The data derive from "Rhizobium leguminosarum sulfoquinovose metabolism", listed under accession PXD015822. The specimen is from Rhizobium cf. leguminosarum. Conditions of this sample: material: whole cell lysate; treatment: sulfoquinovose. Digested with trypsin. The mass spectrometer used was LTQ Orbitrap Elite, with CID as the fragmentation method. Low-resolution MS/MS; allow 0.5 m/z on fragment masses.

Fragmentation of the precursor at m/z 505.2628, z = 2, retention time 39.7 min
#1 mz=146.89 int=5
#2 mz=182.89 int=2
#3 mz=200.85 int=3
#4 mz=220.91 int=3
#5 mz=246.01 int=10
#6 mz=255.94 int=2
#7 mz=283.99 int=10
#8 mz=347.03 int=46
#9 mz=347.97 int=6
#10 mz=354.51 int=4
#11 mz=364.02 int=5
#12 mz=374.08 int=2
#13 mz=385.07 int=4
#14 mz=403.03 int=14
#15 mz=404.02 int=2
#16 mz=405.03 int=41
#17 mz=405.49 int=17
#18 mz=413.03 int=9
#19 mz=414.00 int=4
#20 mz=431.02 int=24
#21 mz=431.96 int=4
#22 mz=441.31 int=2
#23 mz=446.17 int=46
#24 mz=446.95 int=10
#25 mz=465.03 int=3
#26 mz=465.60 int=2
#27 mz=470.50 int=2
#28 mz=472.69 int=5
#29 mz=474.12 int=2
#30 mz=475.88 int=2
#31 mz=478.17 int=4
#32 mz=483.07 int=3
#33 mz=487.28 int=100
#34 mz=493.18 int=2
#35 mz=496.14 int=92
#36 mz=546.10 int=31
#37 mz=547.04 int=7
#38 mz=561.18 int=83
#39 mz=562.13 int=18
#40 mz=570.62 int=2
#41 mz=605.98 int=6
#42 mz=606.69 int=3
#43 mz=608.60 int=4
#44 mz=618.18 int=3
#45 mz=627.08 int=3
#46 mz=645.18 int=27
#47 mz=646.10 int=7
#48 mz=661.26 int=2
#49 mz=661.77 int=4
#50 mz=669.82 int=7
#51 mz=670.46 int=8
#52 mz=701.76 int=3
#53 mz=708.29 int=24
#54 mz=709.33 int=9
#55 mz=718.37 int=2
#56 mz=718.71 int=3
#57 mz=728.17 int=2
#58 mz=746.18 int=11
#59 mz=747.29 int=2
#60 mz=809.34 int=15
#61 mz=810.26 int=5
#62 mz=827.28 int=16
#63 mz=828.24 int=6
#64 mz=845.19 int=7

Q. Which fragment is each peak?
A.
246.01 → y2
347.03 → y3
446.17 → y4
561.18 → y5
708.29 → y6
809.34 → y7
405.03 → y7++
182.89 → b2-H2O
283.99 → b3-H2O
431.02 → b4-H2O
546.10 → b5-H2O
645.18 → b6-H2O
746.18 → b7-H2O
845.19 → b8-H2O
496.14 → precursor-H2O++
431.96 → b4-H2O 13C
547.04 → b5-H2O 13C
562.13 → y5 13C
646.10 → b6-H2O 13C
709.33 → y6 13C
747.29 → b7-H2O 13C
810.26 → y7 13C

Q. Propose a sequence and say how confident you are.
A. EATFDVTVK
Conf.: 99%

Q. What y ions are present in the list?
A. y2, y3, y4, y5, y6 and y7.

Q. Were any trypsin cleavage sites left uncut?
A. Zero missed sites.